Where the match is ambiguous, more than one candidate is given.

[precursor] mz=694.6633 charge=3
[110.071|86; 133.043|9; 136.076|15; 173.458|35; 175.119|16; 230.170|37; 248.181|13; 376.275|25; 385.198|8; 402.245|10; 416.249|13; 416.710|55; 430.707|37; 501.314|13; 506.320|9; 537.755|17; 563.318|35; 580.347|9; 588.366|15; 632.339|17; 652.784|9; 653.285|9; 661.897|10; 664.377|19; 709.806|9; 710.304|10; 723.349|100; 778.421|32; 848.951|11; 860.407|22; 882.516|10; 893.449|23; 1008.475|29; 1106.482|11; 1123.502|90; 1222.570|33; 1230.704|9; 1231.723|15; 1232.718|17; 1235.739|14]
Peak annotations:
ion	m/z
y1+	175.119
y3+	402.245
y4+	501.314
y5+	664.377
y6+	778.421
y7+	893.449
y8+	1008.475
y9+	1123.502
y10+	1222.570
b1+	416.249
b2+	563.318
b3+	723.349
b4+	860.407
b4++	430.707
b6++	537.755
b8++	652.784
b9++	709.806
y9-NH3+	1106.482
imm H	110.071
imm C(cam)	133.043
imm Y	136.076
whole tag	230.170
b8++ isotope	653.285
b9++ isotope	710.304
Candidates:
- (+229.16)-WFC(+57.02)HVDDDNYVNLR	confident, 99%
PTMs: a TMT 6/10/11-plex tag on the N-terminus and carbamidomethylation on C3
Calculated monoisotopic mass: 2080.9628 Da
Precursor error: +2.5 ppm
Bonds covered: 12 of 13
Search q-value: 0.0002
From protein: Beta-1,3-N-acetylglucosaminyltransferase lunatic fringe (LFNG, Q8NES3)
Measured neutral mass: 2080.968 Da
Order not fixed by the main ion series: N12-L13

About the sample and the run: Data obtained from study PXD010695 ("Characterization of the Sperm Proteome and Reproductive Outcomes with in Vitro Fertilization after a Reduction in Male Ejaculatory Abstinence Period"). The sample material stems from Homo sapiens. Digestion protease: trypsin. Instrument and fragmentation method: Orbitrap Fusion, HCD.